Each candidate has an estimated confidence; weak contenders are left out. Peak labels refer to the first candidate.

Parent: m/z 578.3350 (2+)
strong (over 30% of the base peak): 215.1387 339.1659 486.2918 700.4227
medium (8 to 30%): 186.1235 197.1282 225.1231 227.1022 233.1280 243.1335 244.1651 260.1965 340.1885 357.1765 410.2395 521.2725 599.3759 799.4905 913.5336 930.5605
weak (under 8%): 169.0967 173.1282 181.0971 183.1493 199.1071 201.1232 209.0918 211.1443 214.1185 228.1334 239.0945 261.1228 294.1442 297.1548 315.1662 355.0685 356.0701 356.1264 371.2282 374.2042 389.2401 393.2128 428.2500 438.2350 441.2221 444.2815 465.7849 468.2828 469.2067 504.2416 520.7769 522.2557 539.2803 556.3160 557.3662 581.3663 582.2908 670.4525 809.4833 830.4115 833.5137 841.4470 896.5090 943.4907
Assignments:
m/z 260.20: y2+
m/z 389.24: y3+
m/z 486.29: y4+
m/z 599.38: y5+
m/z 700.42: y6+
m/z 799.49: y7+
m/z 913.53: y8+
m/z 243.13: b2+
m/z 357.18: b3+
m/z 371.23: y3-H2O+
m/z 468.28: y4-H2O+
m/z 581.37: y5-H2O+
m/z 896.51: y8-NH3+
m/z 225.12: b2-H2O+
m/z 339.17: b3-H2O+
m/z 438.24: b4-H2O+
m/z 539.28: b5-H2O+
m/z 215.14: a2+
m/z 173.13: int. VT-CO
m/z 183.15: int. LP-CO
m/z 186.12: int. NV-CO
m/z 199.11: int. PE-CO
m/z 201.12: int. VT
m/z 209.09: int. PE-H2O
m/z 211.14: int. LP
m/z 214.12: int. NV
m/z 227.10: int. PE
m/z 228.13: int. LN
m/z 297.15: int. NVT-H2O
m/z 315.17: int. NVT
m/z 340.19: int. LPE
m/z 428.25: int. LNVT
Proposed peptides:
1. ELNVTLPELK (99%)
Molecular formula: C52H90N12O17; Calculated monoisotopic mass: 1154.6547 Da; Precursor error: +0.7 ppm; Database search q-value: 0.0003; Protein: Lipopolysaccharide assembly protein A domain-containing protein (aq_1558, O67508); Measured neutral mass: 1154.655 Da; Stretches of unproven order: E1-L2, L9-K10

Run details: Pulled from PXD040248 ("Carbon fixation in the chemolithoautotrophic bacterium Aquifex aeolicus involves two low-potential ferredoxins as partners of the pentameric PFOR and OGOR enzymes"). Source organism: Aquifex aeolicus. Sample conditions: strain: VF5; material: cells; medium: SME mineral medium with thiosulfate under H2/CO2; time: late exponential phase; extract: total protein extract (5% SDS), S-Trap digestion. Digestion enzyme: trypsin. Tandem mass spectra were obtained on Q Exactive by means of HCD fragmentation.